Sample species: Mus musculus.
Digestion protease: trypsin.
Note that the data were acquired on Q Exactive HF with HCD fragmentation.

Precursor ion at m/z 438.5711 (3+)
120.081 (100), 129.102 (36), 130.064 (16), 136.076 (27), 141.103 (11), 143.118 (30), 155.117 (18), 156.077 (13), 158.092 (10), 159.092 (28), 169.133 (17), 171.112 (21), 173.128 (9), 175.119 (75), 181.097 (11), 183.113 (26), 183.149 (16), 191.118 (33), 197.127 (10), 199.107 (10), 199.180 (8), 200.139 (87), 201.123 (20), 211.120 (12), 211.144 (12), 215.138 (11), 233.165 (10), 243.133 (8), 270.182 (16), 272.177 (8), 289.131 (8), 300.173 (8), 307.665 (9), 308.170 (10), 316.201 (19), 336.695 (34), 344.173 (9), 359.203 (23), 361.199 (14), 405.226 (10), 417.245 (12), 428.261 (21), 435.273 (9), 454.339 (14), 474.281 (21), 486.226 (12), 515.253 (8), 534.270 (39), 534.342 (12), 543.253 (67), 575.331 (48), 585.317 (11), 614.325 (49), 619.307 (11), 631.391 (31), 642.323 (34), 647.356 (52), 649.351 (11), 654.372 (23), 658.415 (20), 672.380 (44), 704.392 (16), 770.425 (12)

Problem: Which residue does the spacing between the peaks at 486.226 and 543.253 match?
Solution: A residue mass of 57.021, that of glycine (G), matches the observed gap of 57.027.

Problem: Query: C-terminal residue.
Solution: R = arginine.

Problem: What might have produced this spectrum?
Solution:
  AREEGVPTLWR [high]

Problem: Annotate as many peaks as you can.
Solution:
y1: 175.119
y2: 361.199
y3: 474.281
y4: 575.331
y5: 672.380
y5(2+): 336.695
b4: 486.226
b5: 543.253
b6: 642.323
y1-NH3: 158.092
y2-NH3: 344.173
y5-H2O: 654.372
b2-NH3: 211.120
a6: 614.325
imm. W: 159.092

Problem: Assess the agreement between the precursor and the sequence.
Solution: Theory gives m/z 438.5702; the error is then +2.0 ppm.

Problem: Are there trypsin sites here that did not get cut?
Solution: 1, C-terminal to R2.